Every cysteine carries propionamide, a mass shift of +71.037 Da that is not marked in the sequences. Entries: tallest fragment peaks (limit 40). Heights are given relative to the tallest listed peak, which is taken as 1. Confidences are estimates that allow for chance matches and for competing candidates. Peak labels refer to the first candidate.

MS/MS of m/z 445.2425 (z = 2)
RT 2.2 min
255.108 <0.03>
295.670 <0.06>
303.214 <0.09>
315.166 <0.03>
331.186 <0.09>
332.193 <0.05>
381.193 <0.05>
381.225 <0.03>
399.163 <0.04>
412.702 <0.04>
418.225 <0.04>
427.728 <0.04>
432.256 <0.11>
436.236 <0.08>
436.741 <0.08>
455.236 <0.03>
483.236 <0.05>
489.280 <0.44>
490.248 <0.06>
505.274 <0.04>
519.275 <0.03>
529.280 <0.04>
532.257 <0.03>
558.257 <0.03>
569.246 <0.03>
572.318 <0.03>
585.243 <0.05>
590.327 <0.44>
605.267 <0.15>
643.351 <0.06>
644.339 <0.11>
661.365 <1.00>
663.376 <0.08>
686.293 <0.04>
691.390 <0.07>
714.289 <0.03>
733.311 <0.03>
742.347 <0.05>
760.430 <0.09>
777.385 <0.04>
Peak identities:
- y2, 303.214
- y3, 432.256
- y4, 489.280
- y5, 590.327
- y5^2, 295.670
- y6, 661.365
- y6^2, 331.186
- y7, 760.430
- y5-H2O, 572.318
- y6-H2O, 643.351
- y6-NH3, 644.339
- parent-H2O^2, 436.236
- internal GEK, 315.166
- parent-H2O^2 iso1, 436.741
Top hit: EVATGEKR, 99%
Mods: none; Molecular formula: C36H64N12O14; Calculated monoisotopic mass: 888.4665 Da; Precursor mass error: +4.4 ppm; Cleavages seen: 6 of 7; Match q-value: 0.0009

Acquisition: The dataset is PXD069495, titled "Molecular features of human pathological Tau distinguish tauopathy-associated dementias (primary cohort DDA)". Organism of origin: Homo sapiens. Recorded for this sample: material: cerebral cortex; clinical group: Alzheimer disease; extract: sarkosyl-insoluble fraction. Protein cleavage by trypsin. The instrument used was timsTOF Pro.